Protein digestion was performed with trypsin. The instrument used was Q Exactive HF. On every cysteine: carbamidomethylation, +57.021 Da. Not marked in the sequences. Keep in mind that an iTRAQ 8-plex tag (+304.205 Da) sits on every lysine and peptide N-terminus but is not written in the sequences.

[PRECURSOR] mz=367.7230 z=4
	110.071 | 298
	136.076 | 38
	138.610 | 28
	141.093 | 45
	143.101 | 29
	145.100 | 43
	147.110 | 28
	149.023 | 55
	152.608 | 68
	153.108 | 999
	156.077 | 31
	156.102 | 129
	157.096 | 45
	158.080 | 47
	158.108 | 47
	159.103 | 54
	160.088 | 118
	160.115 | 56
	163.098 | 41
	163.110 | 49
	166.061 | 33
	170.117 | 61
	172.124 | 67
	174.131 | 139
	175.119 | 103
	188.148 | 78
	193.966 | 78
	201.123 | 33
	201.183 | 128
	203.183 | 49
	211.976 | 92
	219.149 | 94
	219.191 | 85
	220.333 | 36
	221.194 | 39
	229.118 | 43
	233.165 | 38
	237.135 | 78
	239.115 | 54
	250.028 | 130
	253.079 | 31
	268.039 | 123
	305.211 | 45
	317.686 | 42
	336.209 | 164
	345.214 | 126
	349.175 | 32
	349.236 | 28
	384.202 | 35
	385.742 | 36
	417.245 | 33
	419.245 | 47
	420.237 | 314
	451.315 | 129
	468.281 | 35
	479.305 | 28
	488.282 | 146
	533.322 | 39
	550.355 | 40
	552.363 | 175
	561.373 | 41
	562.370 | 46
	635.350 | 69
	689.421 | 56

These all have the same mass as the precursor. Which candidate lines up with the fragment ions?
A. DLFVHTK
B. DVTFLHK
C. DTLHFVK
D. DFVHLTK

Which one? A, DLFVHTK. Count the b and y ions that match: 7 for A, 2 for B, 3 for C and 3 for D.

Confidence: 99%
Matched peaks: 110.071 immonium H; 305.211 tag ion; 336.209 y3-18^2; 345.214 y3^2; 384.202 internal FVH; 385.742 y4-18^2; 420.237 b1; 451.315 y1; 468.281 y5^2; 533.322 b2; 552.363 y2; 689.421 y3